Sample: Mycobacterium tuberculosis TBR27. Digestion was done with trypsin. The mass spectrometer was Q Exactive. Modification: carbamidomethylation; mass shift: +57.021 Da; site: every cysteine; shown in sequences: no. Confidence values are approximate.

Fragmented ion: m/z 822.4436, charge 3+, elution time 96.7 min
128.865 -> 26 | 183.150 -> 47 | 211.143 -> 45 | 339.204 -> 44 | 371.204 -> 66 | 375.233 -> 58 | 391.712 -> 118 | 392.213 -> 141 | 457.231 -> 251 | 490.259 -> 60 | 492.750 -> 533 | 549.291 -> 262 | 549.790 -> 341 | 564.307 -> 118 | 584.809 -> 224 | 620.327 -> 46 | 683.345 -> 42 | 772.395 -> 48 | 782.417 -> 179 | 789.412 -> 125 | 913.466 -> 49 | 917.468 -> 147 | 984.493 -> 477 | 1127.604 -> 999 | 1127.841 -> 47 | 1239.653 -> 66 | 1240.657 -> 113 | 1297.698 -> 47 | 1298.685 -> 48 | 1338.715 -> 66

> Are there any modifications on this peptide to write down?
Negative.

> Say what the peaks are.
375.233 -> y3 +LSR, 490.259 -> y4 +D, 789.412 -> y7 +ALD, 917.468 -> y8 +Q, 1127.604 -> y10 +PL, 564.307 -> y10++, 1297.698 -> y12 +AV, 371.204 -> b3 +RVD, 683.345 -> b6 +PTN, 782.417 -> b7 +V, 391.712 -> b7++, 913.466 -> b8 +M, 457.231 -> b8++, 984.493 -> b9 +A, 492.750 -> b9++, 549.291 -> b10++ +L, 584.809 -> b11++ +A, 1239.653 -> b12 +A, 620.327 -> b12++, 1338.715 -> b13 +V, 183.150 -> internal PL-CO, 211.143 -> internal PL, 339.204 -> internal PLQ, 549.790 -> b10++ M+1, 1298.685 -> y12 M+1

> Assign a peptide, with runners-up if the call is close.
RVDPTNVMALAAVPLQALDDLSR, firm